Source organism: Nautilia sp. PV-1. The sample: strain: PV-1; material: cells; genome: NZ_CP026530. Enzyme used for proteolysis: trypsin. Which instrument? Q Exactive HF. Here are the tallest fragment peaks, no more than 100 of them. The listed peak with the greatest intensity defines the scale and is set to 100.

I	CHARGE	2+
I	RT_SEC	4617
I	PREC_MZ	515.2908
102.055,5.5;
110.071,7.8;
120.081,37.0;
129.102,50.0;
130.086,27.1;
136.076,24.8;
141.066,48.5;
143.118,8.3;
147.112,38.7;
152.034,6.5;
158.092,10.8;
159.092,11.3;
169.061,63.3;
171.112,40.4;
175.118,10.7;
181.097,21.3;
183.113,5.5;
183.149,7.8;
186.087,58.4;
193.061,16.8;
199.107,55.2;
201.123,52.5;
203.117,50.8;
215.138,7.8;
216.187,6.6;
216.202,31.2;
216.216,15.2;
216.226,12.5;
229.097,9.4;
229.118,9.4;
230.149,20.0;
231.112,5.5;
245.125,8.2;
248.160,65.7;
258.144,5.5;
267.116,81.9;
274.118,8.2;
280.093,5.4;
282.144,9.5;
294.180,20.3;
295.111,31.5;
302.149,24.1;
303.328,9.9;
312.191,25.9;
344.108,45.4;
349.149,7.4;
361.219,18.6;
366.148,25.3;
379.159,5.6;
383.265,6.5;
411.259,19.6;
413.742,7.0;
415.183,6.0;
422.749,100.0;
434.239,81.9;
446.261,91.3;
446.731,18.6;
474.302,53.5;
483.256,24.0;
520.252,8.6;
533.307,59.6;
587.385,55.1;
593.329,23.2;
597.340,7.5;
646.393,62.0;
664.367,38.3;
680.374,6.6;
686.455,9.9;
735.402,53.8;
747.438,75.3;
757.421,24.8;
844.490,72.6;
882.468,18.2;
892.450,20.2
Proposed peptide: ANPTIVWTK
Certainty: very high
Modified residues: none
Monoisotopic mass: 1028.5655 Da
Matched intensity: 41%
Cleavages seen: 7 of 8
Protein: Isocitrate dehydrogenase [NADP] (NAMH_1235, B9L5J0)
Protein positions: 2-10
Order not fixed by the main ion series: A1-N2
Peak labels: 129.102 [y1-H2O], 130.086 [y1-NH3], 147.112 [y1], 158.092 [a2], 159.092 [immonium W], 169.061 [b2-NH3], 186.087 [b2], 230.149 [y2-H2O], 248.160 [y2], 294.180 [internal PTI-H2O], 312.191 [internal PTI], 411.259 [internal PTIV], 413.742 [y7-H2O^2], 422.749 [y7^2], 434.239 [y3], 533.307 [y4], 597.340 [internal PTIVW], 646.393 [y5], 747.438 [y6], 844.490 [y7]